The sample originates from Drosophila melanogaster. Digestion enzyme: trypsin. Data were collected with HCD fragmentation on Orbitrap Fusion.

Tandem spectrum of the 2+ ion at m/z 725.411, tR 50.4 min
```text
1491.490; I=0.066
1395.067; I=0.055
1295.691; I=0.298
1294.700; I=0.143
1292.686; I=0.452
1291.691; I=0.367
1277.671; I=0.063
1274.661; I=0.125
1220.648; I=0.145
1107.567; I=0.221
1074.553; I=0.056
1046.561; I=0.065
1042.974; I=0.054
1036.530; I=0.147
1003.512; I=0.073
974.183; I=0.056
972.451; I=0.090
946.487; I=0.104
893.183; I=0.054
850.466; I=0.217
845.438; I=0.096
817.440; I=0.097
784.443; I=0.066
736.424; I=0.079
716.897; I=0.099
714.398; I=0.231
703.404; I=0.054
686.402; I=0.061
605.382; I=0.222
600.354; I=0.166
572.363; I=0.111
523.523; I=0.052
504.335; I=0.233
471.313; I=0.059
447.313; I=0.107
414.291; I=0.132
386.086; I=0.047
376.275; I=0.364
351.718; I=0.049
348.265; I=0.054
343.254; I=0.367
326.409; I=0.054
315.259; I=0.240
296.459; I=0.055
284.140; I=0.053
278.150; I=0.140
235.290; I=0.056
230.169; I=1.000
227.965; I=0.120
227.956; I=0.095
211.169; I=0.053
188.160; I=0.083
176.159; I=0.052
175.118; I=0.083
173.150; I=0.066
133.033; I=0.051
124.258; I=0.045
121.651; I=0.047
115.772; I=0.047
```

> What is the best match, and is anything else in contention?
1. (tmt)-LAGENMTGAK(tmt)	99%

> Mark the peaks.
230.169 = whole tag, 343.254 = b1, 376.275 = y1, 315.259 = a1, 504.335 = y3, 714.398 = b5, 605.382 = y4, 1107.567 = y9, 850.466 = y6, 600.354 = b4, 1036.530 = y8, 414.291 = b2, 572.363 = a4, 447.313 = y2, 946.487 = b7, 716.897 = precursor-NH3^2, 817.440 = a6, 845.438 = b6, 736.424 = y5, 1003.512 = b8, 686.402 = a5, 471.313 = b3, 1074.553 = b9

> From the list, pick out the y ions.
y1, y2, y3, y4, y5, y6, y8 and y9.

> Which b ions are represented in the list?
b1, b2, b3, b4, b5, b6, b7, b8 and b9.